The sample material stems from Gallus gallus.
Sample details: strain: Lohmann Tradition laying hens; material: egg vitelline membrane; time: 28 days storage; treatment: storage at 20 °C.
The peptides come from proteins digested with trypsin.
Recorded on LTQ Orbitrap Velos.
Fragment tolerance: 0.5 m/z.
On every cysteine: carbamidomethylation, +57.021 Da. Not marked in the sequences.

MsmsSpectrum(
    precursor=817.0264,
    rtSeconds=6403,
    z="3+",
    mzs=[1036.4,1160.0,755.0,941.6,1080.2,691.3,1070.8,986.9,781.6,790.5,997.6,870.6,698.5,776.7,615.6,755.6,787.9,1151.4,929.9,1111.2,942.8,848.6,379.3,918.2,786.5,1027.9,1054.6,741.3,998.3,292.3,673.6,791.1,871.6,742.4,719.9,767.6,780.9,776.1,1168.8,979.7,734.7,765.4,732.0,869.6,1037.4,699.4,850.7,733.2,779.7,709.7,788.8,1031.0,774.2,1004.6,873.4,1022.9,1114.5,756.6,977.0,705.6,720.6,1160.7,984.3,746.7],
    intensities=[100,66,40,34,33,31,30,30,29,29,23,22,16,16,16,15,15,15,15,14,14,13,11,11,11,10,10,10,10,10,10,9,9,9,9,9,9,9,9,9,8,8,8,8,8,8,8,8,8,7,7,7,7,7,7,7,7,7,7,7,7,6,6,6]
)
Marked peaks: y2 +CI = 292.3 | y3 +S = 379.3 | y6 +YNV = 755.6 | y7 +D = 870.6 | y8 +A = 941.6 | y9 +L = 1054.6 | y15^2 = 873.4 | b11^2 = 698.5 | b12^2 +L = 755.0 | b13^2 +A = 790.5 | b15^2 +DY = 929.9 | b16^2 +N = 986.9 | b19^2 +VSC = 1160.0 | b13-H2O^2 = 781.6 | b18-H2O^2 = 1070.8 | b17^2 or y17^2 = 1036.4 | y6 M+1 = 756.6 | y7 M+1 = 871.6 | y8 M+1 = 942.8
ID: VYDYYHPEEQALADYNVSCI
Conf.: 0.99
PTMs: only the fixed ones
Share of listed intensity explained: 51%
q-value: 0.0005
Protein: Alpha-2-macroglobulin like 1 (A2ML1, A0A8V0ZQ48)
Location: 1009-1028
Precursor neutral mass: 2448.057 Da
Stretches of unproven order: V1-Y5, H6-A11